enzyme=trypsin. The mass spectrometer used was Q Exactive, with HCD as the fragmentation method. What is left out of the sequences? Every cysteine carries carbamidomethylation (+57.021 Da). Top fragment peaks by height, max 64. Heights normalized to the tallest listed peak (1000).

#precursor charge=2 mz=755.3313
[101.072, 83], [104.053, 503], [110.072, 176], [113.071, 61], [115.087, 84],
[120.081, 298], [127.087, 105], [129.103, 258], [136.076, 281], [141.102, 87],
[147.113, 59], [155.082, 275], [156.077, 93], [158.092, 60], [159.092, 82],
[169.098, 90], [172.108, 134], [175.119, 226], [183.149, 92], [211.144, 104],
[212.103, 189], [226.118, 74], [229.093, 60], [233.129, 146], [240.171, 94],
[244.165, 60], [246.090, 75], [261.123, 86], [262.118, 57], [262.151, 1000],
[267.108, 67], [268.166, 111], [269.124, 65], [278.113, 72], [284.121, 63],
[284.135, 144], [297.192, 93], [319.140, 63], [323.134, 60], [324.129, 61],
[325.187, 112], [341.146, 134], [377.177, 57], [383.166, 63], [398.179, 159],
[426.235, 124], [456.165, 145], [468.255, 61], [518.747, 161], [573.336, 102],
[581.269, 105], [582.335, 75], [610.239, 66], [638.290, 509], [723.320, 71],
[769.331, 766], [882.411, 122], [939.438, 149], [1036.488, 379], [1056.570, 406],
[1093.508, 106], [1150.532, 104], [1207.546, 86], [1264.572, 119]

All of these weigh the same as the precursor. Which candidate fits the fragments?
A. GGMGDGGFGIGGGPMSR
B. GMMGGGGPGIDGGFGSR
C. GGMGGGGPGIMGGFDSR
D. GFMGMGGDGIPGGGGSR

C - GGMGGGGPGIMGGFDSR. b and y ions matched: 5 for A, 2 for B, 15 for C and 2 for D.

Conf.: 0.99
Ion assignments:
imm M: 104.053
imm F: 120.081
internal-GP-CO: 127.087
internal-GP: 155.082
y1-NH3+: 158.092
y1+: 175.119
internal-GGP: 212.103
internal-GGGG: 229.093
b3+: 246.090
internal-GGF: 262.118
y2+: 262.151
internal-PGI: 268.166
internal-GGGP: 269.124
internal-GPGI: 325.187
y3+: 377.177
b7-H2O+: 456.165
y10++: 518.747
y5+: 581.269
b9-H2O+: 610.239
y6+: 638.290
b10-H2O+: 723.320
y7+: 769.331
y8+: 882.411
y9+: 939.438
y10+: 1036.488
y11+: 1093.508
y12+: 1150.532
y13+: 1207.546
y14+: 1264.572